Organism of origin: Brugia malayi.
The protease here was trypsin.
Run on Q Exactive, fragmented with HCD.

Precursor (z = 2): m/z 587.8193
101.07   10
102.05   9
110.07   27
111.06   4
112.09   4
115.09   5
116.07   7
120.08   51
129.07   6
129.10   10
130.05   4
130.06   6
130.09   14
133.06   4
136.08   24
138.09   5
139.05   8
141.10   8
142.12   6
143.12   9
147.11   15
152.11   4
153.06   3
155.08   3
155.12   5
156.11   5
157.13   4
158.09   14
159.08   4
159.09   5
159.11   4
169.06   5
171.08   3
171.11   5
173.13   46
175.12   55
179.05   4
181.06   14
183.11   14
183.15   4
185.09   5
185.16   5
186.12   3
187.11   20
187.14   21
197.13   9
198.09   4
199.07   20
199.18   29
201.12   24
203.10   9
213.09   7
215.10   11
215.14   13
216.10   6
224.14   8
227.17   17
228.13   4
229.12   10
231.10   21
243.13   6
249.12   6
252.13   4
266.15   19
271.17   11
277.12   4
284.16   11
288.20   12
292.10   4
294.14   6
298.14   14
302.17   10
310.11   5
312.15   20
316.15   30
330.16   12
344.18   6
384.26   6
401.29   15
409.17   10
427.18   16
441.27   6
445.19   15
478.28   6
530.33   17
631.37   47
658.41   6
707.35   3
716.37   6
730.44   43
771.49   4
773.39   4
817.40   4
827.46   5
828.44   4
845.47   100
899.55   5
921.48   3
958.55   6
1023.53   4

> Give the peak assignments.
175.12 = y1 +R; 288.20 = y2 +L; 401.29 = y3 +I; 530.33 = y4 +E; 631.37 = y5 +T; 730.44 = y6 +V; 845.47 = y7 +D; 958.55 = y8 +I; 130.05 = b1 +(+42.01)-S; 330.16 = b3 +SI; 445.19 = b4 +D; 158.09 = y1-17; 271.17 = y2-17; 384.26 = y3-17; 827.46 = y7-18; 828.44 = y7-17; 199.07 = b2-18; 312.15 = b3-18; 427.18 = b4-18; 102.05 = a1; 302.17 = a3; 298.14 = internal-SID-18; 316.15 = internal-SID; 344.18 = internal-TEI; 112.09 = imm. R-17

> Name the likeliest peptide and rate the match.
#1 (+42.01)-SSIDVTEILR (0.99)